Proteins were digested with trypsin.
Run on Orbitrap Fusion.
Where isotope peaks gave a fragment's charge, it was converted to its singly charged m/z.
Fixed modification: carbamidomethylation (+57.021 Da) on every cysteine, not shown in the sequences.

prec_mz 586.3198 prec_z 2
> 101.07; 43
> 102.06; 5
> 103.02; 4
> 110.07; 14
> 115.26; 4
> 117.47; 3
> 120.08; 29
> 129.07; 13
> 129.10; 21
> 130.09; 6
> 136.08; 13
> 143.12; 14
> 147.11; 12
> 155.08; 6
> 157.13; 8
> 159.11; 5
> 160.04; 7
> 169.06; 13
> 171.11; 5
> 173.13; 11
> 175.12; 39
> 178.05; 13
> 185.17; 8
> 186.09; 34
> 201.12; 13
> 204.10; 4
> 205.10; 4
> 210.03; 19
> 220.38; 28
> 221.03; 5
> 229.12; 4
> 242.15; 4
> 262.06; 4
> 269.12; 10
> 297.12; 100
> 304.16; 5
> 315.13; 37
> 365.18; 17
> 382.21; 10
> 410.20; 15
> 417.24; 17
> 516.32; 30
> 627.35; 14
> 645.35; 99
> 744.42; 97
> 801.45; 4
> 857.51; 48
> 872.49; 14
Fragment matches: 175.12: y1 +R, 304.16: y2 +E, 417.24: y3 +I, 516.32: y4 +V, 645.35: y5 +E, 744.42: y6 +V, 857.51: y7 +L, 315.13: b3 +EGQ, 627.35: y5-18, 169.06: b2-18, 297.12: b3-18, 410.20: b4-18, 102.06: a1, 186.09: internal GQ, 201.12: internal VE-28, 229.12: internal VE, 242.15: internal QL, 101.07: imm(Q)
Matches:
  EGQLVEVIER | 99%
PTMs: none
Molecular formula: C50H86N14O18
Theoretical neutral mass: 1170.6245 Da
Explained intensity: 66%
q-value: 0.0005
Measured neutral mass: 1170.625 Da